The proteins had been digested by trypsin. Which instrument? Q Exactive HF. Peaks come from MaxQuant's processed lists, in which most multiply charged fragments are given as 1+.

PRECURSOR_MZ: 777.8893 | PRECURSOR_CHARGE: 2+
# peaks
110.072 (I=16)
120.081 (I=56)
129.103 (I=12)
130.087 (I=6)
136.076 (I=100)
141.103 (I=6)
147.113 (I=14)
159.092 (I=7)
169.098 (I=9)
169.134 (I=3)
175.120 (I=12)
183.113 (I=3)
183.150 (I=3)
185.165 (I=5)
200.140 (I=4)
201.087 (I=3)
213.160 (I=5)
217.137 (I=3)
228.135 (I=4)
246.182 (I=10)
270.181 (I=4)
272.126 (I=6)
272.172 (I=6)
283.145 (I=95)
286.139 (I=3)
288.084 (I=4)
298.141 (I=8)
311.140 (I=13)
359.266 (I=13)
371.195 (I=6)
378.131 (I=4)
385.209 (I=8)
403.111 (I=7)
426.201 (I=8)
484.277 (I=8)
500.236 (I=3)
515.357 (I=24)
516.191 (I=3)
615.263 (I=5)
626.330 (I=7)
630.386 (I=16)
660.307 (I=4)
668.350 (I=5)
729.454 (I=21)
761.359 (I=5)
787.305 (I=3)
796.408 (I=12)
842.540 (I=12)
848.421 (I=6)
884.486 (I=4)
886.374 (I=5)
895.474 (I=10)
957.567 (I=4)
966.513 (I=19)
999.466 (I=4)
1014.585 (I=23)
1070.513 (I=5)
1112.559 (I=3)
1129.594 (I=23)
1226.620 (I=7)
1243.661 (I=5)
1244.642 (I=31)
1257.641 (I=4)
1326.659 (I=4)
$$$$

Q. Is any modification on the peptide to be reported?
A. No reportable modification.

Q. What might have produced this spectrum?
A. PAEQYAVQTGTHPR 0.99

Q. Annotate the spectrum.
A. [(110.072, "imm. H"), (136.076, "imm. Y"), (141.103, "a2"), (169.098, "b2"), (175.120, "y1"), (272.172, "y2"), (298.141, "b3"), (426.201, "b4"), (660.307, "b6"), (668.350, "y6"), (796.408, "y7"), (895.474, "y8"), (966.513, "y9"), (1112.559, "y10-NH3"), (1257.641, "y11")]

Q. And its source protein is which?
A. Leucine--tRNA ligase (leuS, A0ABY3Z6D1), residues 110 to 123.

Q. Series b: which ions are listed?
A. b2, b3, b4 and b6.